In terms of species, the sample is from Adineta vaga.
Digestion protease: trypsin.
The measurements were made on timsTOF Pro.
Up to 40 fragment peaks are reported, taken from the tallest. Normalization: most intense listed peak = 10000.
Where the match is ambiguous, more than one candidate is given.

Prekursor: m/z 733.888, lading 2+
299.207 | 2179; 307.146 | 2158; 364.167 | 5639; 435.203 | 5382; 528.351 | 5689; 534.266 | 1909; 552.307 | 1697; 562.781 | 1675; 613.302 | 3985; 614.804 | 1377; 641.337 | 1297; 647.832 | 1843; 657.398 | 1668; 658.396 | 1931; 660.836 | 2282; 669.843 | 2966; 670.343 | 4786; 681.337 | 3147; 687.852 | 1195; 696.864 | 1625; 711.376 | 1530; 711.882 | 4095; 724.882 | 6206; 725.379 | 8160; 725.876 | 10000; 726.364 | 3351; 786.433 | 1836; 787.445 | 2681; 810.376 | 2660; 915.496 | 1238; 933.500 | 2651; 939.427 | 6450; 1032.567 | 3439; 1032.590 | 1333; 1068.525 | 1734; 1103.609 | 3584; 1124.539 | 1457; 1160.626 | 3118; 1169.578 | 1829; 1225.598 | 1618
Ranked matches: unknown
Precursor neutral mass: 1465.761 Da